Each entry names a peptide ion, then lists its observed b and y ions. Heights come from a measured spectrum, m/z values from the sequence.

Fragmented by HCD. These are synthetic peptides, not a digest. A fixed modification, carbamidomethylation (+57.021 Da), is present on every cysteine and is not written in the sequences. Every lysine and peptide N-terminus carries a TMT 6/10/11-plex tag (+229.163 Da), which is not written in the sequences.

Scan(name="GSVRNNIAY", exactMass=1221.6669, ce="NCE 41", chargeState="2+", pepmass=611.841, mz=[182.0812, 253.1183, 287.1917, 315.2003, 372.2217, 374.2237, 425.2325, 429.2432, 473.2921, 485.7852, 521.3038, 629.3932, 743.4362, 750.3893, 849.4577, 857.4791, 936.4897, 970.5632], intensity=[41, 20, 14, 39, 24, 49, 8, 100, 98, 29, 17, 7, 7, 12, 7, 32, 12, 7], label=["y1", "y2", "b1", "b4^2+", "b5^2+", "b2", "y7^2+", "b6^2+", "b3", "b7^2+", "b8^2+", "b4", "b5", "y6", "y7", "b6", "y8", "b7"])

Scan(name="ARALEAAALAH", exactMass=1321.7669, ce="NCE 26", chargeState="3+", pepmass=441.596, mz=[156.0768, 227.1139, 229.1579, 340.1979, 385.7397, 411.2350, 421.2583, 456.7769, 482.2722, 492.2954, 548.8375, 553.3093, 584.3560, 912.5464, 983.5836, 1096.6676], intensity=[88, 14, 1, 1, 4, 2, 5, 13, 3, 71, 97, 3, 100, 2, 16, 2], label=["y1", "y2", "b2^2+", "y3", "b5^2+", "y4", "b6^2+", "b7^2+", "y5", "b8^2+", "b9^2+", "y6", "b10^2+", "b7", "b8", "b9"])

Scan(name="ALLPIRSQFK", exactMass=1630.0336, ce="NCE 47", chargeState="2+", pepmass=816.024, mz=[301.2073, 376.2757, 414.2914, 523.3442, 527.3754, 624.4282, 651.4027, 737.5123, 738.4348, 893.6134, 1104.6727], intensity=[100, 16, 94, 10, 50, 3, 3, 3, 7, 2, 3], label=["b1", "y1", "b2", "y2", "b3", "b4", "y3", "b5", "y4", "b6", "y7"])

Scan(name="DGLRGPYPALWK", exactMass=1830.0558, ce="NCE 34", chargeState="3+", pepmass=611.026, mz=[336.2055, 338.2232, 345.1971, 364.7163, 376.2757, 413.2426, 422.2681, 494.7743, 515.3027, 543.3007, 562.3550, 578.8193, 635.3613, 658.8875, 671.4038, 675.4391, 728.4009, 743.9402, 746.4763, 843.5290, 988.5413, 1006.5923, 1156.6312, 1160.6665, 1269.7153], intensity=[30, 4, 26, 15, 65, 4, 30, 35, 12, 21, 100, 40, 42, 4, 8, 45, 19, 63, 23, 55, 9, 5, 4, 7, 7], label=["b4^2+", "y3^2+", "b1", "b5^2+", "y1", "b6^2+", "y5^2+", "b7^2+", "b3", "b8^2+", "y2", "b9^2+", "b10^2+", "y9^2+", "b4", "y3", "b11^2+", "y11^2+", "y4", "y5", "b7", "y6", "b9", "y8", "b10"])

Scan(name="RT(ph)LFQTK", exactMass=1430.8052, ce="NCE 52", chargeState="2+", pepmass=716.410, mz=[376.2757, 386.2713, 414.2225, 477.3234, 605.3820, 752.4504, 865.5345], intensity=[100, 82, 4, 72, 20, 16, 7], label=["y1", "b1", "b4^2+", "y2", "y3", "y4", "y5"])